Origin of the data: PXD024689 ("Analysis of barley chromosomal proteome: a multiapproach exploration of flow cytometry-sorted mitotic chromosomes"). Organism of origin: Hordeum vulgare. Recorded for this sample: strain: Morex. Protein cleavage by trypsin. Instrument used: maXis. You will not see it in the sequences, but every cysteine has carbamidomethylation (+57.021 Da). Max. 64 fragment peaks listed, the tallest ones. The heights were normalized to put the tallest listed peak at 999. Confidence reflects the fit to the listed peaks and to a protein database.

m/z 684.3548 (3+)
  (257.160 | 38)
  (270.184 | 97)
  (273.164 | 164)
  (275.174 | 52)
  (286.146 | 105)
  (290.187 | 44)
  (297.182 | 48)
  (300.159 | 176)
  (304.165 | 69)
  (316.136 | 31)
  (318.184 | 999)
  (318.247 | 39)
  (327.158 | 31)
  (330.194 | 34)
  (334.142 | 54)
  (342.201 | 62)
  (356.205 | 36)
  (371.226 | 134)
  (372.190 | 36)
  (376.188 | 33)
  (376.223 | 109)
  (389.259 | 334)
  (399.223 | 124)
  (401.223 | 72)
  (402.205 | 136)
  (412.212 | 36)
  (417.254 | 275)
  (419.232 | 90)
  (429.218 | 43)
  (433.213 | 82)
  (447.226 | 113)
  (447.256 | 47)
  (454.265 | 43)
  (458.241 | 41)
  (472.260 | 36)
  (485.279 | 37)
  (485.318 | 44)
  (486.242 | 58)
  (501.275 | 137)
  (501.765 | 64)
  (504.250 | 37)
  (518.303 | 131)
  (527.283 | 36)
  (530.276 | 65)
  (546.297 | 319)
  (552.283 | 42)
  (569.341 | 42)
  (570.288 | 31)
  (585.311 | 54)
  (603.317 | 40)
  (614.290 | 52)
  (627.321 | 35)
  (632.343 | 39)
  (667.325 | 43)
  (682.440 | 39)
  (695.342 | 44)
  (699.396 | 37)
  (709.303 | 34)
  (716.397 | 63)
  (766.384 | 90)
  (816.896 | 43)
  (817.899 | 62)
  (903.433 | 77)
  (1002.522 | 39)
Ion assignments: 275.174: y2 +QK, 376.223: y3 +T, 447.256: y4 +A, 695.342: y6 +M(ox)T, 766.384: y7 +A, 903.433: y8 +H, 1002.522: y9 +V, 501.765: y9^2, 552.283: y10^2 +T, 817.899: y15^2, 318.184: b3 +FGI, 417.254: b4 +V, 546.297: b5 +E, 603.317: b6 +G, 716.397: b7 +L, 585.311: b6-H2O, 290.187: a3, 389.259: a4, 518.303: a5, 270.184: int. GIV, 300.159: int. EGL, 402.205: int. TATQ, 433.213: int. MTTV
Best hit: FGIVEGLMTTVHAM(ox)TATQK
Probability correct: 0.99
Modifications: oxidation on M14; Precursor mass error: +9.7 ppm; Backbone bonds with an ion: 13 of 18; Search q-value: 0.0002; Measured neutral mass: 2050.043 Da